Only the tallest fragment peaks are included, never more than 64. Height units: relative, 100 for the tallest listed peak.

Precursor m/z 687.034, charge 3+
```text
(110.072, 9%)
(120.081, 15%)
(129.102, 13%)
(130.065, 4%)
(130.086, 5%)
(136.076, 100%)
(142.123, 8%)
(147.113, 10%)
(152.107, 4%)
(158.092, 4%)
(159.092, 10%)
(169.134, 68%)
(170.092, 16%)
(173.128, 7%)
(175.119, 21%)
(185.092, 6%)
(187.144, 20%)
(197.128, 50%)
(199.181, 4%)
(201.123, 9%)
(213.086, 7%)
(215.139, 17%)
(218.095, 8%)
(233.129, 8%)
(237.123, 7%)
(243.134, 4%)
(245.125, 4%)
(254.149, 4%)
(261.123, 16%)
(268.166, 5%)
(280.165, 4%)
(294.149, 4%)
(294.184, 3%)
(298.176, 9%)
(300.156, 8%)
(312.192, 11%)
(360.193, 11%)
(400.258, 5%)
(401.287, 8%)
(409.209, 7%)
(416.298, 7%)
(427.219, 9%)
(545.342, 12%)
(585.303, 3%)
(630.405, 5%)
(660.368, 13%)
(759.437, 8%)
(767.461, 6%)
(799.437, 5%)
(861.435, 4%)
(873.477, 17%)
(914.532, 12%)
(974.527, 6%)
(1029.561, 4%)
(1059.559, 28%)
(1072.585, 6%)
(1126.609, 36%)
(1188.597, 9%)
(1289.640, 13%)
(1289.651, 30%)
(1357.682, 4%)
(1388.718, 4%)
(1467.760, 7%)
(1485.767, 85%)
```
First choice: LTYPVPVTEWNVDELRK
Reliability: almost certain
Elemental formula: C95H147N23O28
Monoisotopic mass: 2058.0786 Da
Share of listed intensity explained: 61%
Cleavages seen: 12 of 16
Measured neutral mass: 2058.080 Da
Residues whose order the peaks leave open: L1-T2, Y3-V5, L15-R16
Marked peaks:
```text
(110.072, 9%) [?]
(120.081, 15%) [?]
(129.102, 13%) [y1-H2O]
(130.065, 4%) [?]
(130.086, 5%) [y1-NH3]
(136.076, 100%) [imm. Y]
(142.123, 8%) [?]
(147.113, 10%) [y1]
(152.107, 4%) [?]
(158.092, 4%) [?]
(159.092, 10%) [imm. W]
(169.134, 68%) [?]
(170.092, 16%) [?]
(173.128, 7%) [int(VT-CO)]
(175.119, 21%) [?]
(185.092, 6%) [?]
(187.144, 20%) [a2]
(197.128, 50%) [b2-H2O]
(199.181, 4%) [?]
(201.123, 9%) [int(VT)]
(213.086, 7%) [?]
(215.139, 17%) [b2]
(218.095, 8%) [?]
(233.129, 8%) [int(YP-CO)]
(237.123, 7%) [?]
(243.134, 4%) [int(EL)]
(245.125, 4%) [?]
(254.149, 4%) [?]
(261.123, 16%) [int(YP)]
(268.166, 5%) [?]
(280.165, 4%) [int(PVT-H2O)]
(294.149, 4%) [?]
(294.184, 3%) [int(PVP)]
(298.176, 9%) [int(PVT)]
(300.156, 8%) [?]
(312.192, 11%) [?]
(360.193, 11%) [b3-H2O]
(400.258, 5%) [?]
(401.287, 8%) [?]
(409.209, 7%) [?]
(416.298, 7%) [y3]
(427.219, 9%) [int(PVTE)]
(545.342, 12%) [y4]
(585.303, 3%) [?]
(630.405, 5%) [?]
(660.368, 13%) [y5]
(759.437, 8%) [y6]
(767.461, 6%) [?]
(799.437, 5%) [?]
(861.435, 4%) [?]
(873.477, 17%) [y7]
(914.532, 12%) [?]
(974.527, 6%) [?]
(1029.561, 4%) [?]
(1059.559, 28%) [y8]
(1072.585, 6%) [?]
(1126.609, 36%) [?]
(1188.597, 9%) [y9]
(1289.640, 13%) [?]
(1289.651, 30%) [y10]
(1357.682, 4%) [?]
(1388.718, 4%) [y11]
(1467.760, 7%) [y12-H2O]
(1485.767, 85%) [y12]
```

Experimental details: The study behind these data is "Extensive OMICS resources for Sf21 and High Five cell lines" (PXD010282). Species listed for the study: Spodoptera frugiperda and Trichoplusia ni. Conditions of this sample: strain: Sf21; material: cells; extract: tryptic peptides, high pH reversed-phase prefractionated; method: MaxQuant Andromeda peak list, HCD FTMS. The digestion used trypsin. Peaks come from MaxQuant's processed lists, in which most multiply charged fragments are given as 1+.